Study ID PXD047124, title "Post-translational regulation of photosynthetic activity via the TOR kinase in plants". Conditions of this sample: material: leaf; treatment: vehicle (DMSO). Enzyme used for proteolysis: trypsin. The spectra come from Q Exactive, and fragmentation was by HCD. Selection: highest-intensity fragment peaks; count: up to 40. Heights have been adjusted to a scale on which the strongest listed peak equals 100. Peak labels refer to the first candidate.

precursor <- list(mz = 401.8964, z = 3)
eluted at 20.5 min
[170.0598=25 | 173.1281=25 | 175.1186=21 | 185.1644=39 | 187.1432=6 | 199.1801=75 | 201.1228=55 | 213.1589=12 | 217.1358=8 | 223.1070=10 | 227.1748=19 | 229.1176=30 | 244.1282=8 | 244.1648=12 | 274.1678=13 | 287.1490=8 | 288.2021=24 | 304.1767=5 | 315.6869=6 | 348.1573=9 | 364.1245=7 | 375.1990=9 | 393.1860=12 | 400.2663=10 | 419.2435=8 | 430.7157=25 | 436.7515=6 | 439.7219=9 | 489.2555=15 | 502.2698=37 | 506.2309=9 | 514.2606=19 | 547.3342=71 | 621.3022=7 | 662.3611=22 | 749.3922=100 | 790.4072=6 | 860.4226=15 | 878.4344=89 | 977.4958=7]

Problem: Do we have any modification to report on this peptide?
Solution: No, none to report.

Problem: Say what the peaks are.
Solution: y2 244.1648, y3 400.2663, y4 547.3342, y4 2+ 274.1678, y5 662.3611, y6 749.3922, y6 2+ 375.1990, y7 878.4344, y7 2+ 439.7219, y8 977.4958, y8 2+ 489.2555, b2 227.1748, y7-H2O 860.4226, y7-H2O 2+ 430.7157, a2 199.1801, internal LV-CO 185.1644, internal VE-CO 201.1228, internal LV 213.1589, internal VE 229.1176, internal FR 304.1767, internal SDFR 506.2309

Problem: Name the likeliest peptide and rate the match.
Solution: LLVESDFRPK
Estimated probability: 99%

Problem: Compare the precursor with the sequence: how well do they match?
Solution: We calculate m/z 401.8959, so the error is +1.2 ppm.

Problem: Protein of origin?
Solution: xanthine dehydrogenase (LOC104224061, A0A1U7W5N1, Nicotiana sylvestris), residues 1357 to 1366; the same sequence is also encoded elsewhere (other genes: 2).